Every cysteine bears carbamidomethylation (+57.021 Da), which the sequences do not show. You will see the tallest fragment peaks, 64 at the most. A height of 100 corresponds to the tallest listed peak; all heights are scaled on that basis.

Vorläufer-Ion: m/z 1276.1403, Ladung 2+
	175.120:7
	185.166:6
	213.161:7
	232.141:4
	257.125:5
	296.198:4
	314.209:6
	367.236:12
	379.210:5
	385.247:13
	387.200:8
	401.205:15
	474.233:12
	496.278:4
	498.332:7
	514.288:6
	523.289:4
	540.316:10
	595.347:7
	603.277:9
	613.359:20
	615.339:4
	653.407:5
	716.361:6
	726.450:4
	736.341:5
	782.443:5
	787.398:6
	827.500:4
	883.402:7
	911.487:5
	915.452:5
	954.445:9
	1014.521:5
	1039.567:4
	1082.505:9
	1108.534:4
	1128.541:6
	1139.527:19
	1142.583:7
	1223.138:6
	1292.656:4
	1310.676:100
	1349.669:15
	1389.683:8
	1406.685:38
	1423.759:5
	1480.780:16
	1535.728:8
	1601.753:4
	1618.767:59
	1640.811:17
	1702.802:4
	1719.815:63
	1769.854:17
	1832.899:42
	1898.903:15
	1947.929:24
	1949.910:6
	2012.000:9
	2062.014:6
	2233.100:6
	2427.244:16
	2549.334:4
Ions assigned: 175.12 = y1 +R, 387.20 = y3 +PD, 474.23 = y4 +S, 603.28 = y5 +E, 716.36 = y6 +I, 787.40 = y7 +A, 915.45 = y8 +Q, 1014.52 = y9 +V, 1142.58 = y11 +GA, 1310.68 = y13 +PA, 1423.76 = y14 +L, 1480.78 = y15 +G, 1640.81 = y16 +C, 1769.85 = y17 +E, 1898.90 = y18 +E, 2012.00 = y19 +L, 213.16 = b2 +VI, 540.32 = b5 +QQA, 653.41 = b6 +L, 782.44 = b7 +E, 911.49 = b8 +E, 1128.54 = b10 +CG, 1292.66 = y13-H2O, 523.29 = b5-NH3, 185.17 = a2, 401.21 = internal AIES
Top hit: VIQQALEECGLPAGAVQAIESPDR, probability 99%
Formula: C108H179N31O38S
Calculated mass: 2550.2748 Da
Precursor mass error: -3.4 ppm
Matched intensity: 40%
Bonds covered: 17 of 23
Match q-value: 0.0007
Protein: Gamma-glutamyl phosphate reductase (proA, A0A2T4XZL5)
Position in protein: 158-181
Precursor neutral mass: 2550.266 Da
Order not shown by the fragments: V1-I2, Q3-A5, P12-A13, G14-A15, P22-D23

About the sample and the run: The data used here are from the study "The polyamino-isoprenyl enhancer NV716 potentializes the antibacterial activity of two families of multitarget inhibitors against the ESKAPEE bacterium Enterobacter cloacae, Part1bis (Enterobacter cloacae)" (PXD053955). Biological source: Enterobacter cloacae. The sample: strain: ATCC 23355; material: cell lysate; extract: streptavidin enrichment of click-labelled proteins. Cleavage enzyme: trypsin. The spectra were recorded on Q Exactive Plus. The software merged each recognised isotope cluster into one peak at charge 1.